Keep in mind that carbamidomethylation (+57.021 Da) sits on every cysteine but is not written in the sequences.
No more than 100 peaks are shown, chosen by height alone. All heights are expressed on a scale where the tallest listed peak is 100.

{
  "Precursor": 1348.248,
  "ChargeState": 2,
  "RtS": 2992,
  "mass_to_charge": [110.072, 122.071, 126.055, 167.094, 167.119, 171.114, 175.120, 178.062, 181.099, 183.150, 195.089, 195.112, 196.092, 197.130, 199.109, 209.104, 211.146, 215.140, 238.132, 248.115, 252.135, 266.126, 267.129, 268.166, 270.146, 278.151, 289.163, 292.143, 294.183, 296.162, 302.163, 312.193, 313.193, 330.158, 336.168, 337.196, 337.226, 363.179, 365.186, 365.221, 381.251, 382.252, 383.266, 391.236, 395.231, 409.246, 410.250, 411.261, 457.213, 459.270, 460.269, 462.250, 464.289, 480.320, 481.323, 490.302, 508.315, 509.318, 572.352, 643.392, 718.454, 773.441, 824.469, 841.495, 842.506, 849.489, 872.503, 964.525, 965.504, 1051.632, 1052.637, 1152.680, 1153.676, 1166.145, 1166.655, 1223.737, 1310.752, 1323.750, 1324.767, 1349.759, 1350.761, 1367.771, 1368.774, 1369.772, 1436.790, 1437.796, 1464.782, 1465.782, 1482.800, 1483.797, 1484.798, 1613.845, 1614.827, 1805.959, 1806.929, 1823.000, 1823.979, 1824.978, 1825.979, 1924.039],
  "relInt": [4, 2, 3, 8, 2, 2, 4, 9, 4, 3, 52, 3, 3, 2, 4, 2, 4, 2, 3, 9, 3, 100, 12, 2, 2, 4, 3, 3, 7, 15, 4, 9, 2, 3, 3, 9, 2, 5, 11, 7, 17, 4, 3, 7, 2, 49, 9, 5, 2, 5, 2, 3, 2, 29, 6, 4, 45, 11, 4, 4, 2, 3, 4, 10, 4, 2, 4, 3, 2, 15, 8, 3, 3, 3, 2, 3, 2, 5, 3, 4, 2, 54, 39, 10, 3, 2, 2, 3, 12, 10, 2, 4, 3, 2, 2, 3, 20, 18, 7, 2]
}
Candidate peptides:
- GHAVPPTLVPLMN[+0.9840]GSATPLPTALGLGGR (firm, 99%)
Calculated monoisotopic mass: 2694.4527 Da
Backbone bonds with an ion: 18 of 27
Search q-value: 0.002
Organism: Homo sapiens
Measured neutral mass: 2694.481 Da
Order not fixed by the main ion series: G1-H2, P6-L8, P10-L11, S15-A16, P18-L19, P20-T21, G24-L25
Labelled peaks: 175.120 is y1, 289.163 is y3, 459.270 is y5, 572.352 is y6, 643.392 is y7, 841.495 is y9, 1051.632 is y11, 1152.680 is y12, 1310.752 is y14, 1367.771 is y15, 1482.800 is y16, 1613.845 is y17, 1823.979 is y19, 1166.145 is y24 2+, 195.089 is b2, 266.126 is b3, 462.250 is b5, 773.441 is b8, 872.503 is b9, 824.469 is y9-NH3, 1464.782 is y16-H2O, 1465.782 is y16-NH3, 1805.959 is y19-H2O, 248.115 is b3-H2O, 167.094 is a2, 238.132 is a3, 171.114 is internal-AV, 181.099 is internal-PT-H2O, 183.150 is internal-PL-CO, 197.130 is internal-VP, 199.109 is internal-PT, 209.104 is internal-HA, 211.146 is internal-PL, 215.140 is internal-TL, 252.135 is internal-ATP-H2O, 268.166 is internal-AVP, 270.146 is internal-ATP, 278.151 is internal-PPT-H2O, 294.183 is internal-VPP, 296.162 is internal-PPT, 312.193 is internal-PTL, 365.221 is internal-AVPP, 395.231 is internal-VPPT, 409.246 is internal-PPTL, 411.261 is internal-PTLV, 457.213 is internal-PLMN[+0.9840], 508.315 is internal-PPTLV, 110.072 is Imm-H, 196.092 is b2 13C, 267.129 is b3 13C, 313.193 is internal-PTL 13C, 410.250 is internal-PPTL 13C, 460.269 is y5 13C, 509.318 is internal-PPTLV 13C, 842.506 is y9 13C, 1052.637 is y11 13C, 1153.676 is y12 13C, 1166.655 is y24 2+ 13C, 1368.774 is y15 13C, 1369.772 is y15 13C2, 1483.797 is y16 13C, 1484.798 is y16 13C2, 1824.978 is y19 13C, 1825.979 is y19 13C2

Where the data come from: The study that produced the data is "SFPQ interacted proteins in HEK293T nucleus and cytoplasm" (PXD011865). Sample from Homo sapiens. The study examines how the splicing factor SFPQ supports EMCV replication, including its relocation to the cytoplasm and interaction with ribosomal proteins. Endogenous SFPQ was immunoprecipitated from nuclear and cytoplasmic fractions of HEK293T cells, and interacting proteins were identified by mass spectrometry. Recorded for this sample: strain: HEK293T; material: cytoplasmic fraction; extract: anti-SFPQ immunoprecipitation. Proteolysis: trypsin. The fragmentation method was HCD, and the measurements were made on LTQ Orbitrap Elite.